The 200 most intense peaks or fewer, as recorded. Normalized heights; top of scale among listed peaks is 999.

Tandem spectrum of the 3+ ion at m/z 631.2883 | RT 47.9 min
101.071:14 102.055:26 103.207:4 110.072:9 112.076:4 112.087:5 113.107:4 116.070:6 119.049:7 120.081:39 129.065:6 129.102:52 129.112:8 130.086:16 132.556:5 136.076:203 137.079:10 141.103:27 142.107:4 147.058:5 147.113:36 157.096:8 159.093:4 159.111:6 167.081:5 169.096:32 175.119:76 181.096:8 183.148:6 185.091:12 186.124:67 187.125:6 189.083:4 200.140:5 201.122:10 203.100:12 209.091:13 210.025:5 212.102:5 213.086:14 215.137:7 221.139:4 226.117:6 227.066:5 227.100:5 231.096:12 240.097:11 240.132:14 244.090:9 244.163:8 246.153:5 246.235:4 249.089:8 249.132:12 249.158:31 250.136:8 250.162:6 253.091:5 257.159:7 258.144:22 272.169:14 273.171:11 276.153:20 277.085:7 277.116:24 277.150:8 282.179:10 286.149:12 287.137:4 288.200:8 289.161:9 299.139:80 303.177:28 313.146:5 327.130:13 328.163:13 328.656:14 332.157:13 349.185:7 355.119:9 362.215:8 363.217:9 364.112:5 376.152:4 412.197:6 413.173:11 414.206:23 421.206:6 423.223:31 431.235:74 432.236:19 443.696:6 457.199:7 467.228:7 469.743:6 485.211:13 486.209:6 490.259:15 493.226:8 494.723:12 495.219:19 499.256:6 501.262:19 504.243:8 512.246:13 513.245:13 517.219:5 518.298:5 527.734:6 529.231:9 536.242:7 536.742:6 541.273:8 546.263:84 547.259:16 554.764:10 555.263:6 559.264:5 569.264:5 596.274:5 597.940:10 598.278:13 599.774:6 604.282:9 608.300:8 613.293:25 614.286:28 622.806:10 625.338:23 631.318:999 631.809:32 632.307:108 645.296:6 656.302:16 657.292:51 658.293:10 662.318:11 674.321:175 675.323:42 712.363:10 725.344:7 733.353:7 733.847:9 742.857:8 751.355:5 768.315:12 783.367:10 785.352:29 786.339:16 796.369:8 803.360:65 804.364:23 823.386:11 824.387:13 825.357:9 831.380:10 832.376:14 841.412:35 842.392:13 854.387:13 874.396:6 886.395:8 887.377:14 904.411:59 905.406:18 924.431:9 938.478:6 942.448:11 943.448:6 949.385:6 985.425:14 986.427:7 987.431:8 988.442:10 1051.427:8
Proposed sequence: YYK(cam)LSEM(ox)TEQDQQR
Confidence in the match: highly likely
Could also be: nothing close
Mods: carbamidomethylation on K3 and oxidation on M7
Theoretical neutral mass: 1890.8418 Da
Mass error: +0.7 ppm
Matched intensity: 38%
Bond coverage: 12 of 13
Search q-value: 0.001
From protein: Creatine kinase S-type, mitochondrial (Ckmt2, Q6P8J7)
Position in protein: 207-220
Observed mass: 1890.843 Da
Peak assignments: 175.119 -> y1, 303.177 -> y2, 431.235 -> y3, 546.263 -> y4, 674.321 -> y5, 803.360 -> y6, 904.411 -> y7, 1051.427 -> y8, 783.367 -> y12++, 327.130 -> b2, 512.246 -> b3, 625.338 -> b4, 712.363 -> b5, 841.412 -> b6, 421.206 -> b6++, 988.442 -> b7, 494.723 -> b7++, 286.149 -> y2-NH3, 414.206 -> y3-NH3, 529.231 -> y4-NH3, 656.302 -> y5-H2O, 657.292 -> y5-NH3, 328.656 -> y5-H2O++, 785.352 -> y6-H2O, 786.339 -> y6-NH3, 886.395 -> y7-H2O, 887.377 -> y7-NH3, 443.696 -> y7-H2O++, 517.219 -> y8-H2O++, 495.219 -> b3-NH3, 608.300 -> b4-NH3, 823.386 -> b6-H2O, 824.387 -> b6-NH3, 412.197 -> b6-H2O++, 486.209 -> b7-NH3++, 536.242 -> b8-H2O++, 299.139 -> a2, 201.122 -> int(LS), 203.100 -> int(TE-CO), 213.086 -> int(TE-H2O), 231.096 -> int(TE), 244.090 -> int(QD), 249.089 -> int(M(ox)T), 277.085 -> int(EM(ox)), 349.185 -> int(YK(cam)), 101.071 -> Imm-Q, 102.055 -> Imm-E, 112.087 -> Imm-R-NH3, 129.112 -> Imm-R, 136.076 -> Imm-Y, 137.079 -> Imm-Y isotope, 432.236 -> y3 isotope, 536.742 -> b8-H2O++ isotope, 658.293 -> y5-NH3 isotope, 675.323 -> y5 isotope, 804.364 -> y6 isotope

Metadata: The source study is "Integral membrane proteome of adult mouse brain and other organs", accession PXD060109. Taxon: Mus musculus. Sample conditions: genotype: wild type; material: heart; extract: integral membrane fraction (carbonate-extracted); time: adult. Protease used: trypsin.